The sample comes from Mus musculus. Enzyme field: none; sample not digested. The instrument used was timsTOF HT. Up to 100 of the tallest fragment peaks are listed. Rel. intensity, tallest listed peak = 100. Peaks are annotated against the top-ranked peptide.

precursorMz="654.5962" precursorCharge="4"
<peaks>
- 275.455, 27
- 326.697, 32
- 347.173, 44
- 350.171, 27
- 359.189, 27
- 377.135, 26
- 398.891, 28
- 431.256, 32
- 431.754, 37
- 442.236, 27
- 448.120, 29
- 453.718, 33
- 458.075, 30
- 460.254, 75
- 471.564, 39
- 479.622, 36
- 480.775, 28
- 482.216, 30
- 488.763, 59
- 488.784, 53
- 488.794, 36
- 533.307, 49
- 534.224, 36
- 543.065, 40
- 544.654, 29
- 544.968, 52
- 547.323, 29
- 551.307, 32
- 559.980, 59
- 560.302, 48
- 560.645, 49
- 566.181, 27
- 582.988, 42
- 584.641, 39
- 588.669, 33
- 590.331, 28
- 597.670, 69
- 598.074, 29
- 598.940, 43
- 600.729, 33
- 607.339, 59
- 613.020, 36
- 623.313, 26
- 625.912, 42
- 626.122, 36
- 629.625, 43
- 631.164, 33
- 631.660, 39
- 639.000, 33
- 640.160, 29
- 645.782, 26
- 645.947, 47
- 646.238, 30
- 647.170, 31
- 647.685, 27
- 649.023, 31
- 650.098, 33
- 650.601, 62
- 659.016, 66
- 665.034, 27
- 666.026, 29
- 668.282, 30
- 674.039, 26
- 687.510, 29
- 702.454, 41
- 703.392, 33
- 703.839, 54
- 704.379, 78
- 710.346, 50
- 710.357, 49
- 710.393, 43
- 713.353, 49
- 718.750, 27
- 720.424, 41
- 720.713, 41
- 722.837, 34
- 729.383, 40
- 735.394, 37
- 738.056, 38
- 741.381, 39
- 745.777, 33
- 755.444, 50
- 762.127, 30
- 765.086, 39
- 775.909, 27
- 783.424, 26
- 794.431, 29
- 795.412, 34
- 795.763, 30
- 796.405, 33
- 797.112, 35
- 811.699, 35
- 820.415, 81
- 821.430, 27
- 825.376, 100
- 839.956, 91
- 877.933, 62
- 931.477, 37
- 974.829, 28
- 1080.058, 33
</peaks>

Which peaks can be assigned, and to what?
347.17: y3 +DGR, 460.25: y4 +I, 623.31: y5 +Y, 710.35: y6 +S, 825.38: y7 +D, 820.42: y14^2, 877.93: y15^2 +D, 666.03: y17^3 +LK, 533.31: b4, 431.26: b7^2 +SLK, 488.78: b8^2 +D, 559.98: b14^3, 597.67: b15^3 +L, 665.03: b17^3 +DS, 795.41: b20^3 +YID, 442.24: y4-H2O, 710.36: y12-H2O^2, 650.10: parent-H2O^4

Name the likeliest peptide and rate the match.
FEKKSLKDTTEKELLDSYIDGR (confidence 99%)

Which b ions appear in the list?
b4, b7, b8, b14, b15, b17 and b20.